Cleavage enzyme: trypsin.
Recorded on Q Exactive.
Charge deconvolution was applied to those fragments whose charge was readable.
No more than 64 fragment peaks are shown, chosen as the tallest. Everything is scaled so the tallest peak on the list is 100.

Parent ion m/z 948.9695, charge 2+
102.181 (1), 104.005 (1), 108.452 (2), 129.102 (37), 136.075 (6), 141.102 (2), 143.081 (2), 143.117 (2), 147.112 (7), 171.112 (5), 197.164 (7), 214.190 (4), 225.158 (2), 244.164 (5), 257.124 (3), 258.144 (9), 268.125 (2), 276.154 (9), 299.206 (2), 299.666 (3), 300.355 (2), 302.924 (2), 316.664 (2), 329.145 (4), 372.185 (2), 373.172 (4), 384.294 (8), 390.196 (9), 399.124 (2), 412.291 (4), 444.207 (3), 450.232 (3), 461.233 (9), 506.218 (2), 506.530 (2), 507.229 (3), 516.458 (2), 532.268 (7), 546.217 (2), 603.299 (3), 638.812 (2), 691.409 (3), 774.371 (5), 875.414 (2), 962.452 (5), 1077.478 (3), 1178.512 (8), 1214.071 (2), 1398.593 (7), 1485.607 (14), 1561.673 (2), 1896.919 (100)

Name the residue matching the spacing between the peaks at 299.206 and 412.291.
The residue matching the gap of 113.085 is leucine or isoleucine (L/I), residue mass 113.084.

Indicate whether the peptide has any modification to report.
No, nothing to report.

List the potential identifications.
KIGISGYTDSTGNAAANEK [near certain]

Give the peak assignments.
y1-H2O (129.102) | imm Y (136.075) | y1 (147.112) | a2 (214.190) | b2-NH3 (225.158) | int(NAA) (257.124) | y2-H2O (258.144) | y2 (276.154) | b3 (299.206) | y3-H2O (372.185) | y3-NH3 (373.172) | a4 (384.294) | y3 (390.196) | b4 (412.291) | y4-NH3 (444.207) | y4 (461.233) | y5 (532.268) | y6 (603.299) | b13-H2O++ (638.812) | y8 (774.371) | y9 (875.414) | y10 (962.452) | y11 (1077.478) | y12 (1178.512) | y14 (1398.593) | prec (1896.919)

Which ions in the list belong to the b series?
b3 and b4.

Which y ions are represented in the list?
y1, y2, y3, y4, y5, y6, y8, y9, y10, y11, y12 and y14.

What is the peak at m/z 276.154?
m/z 276.154 is identified as y2, representing the last 2 residues (EK), charge 1+.

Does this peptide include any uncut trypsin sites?
1: after K1.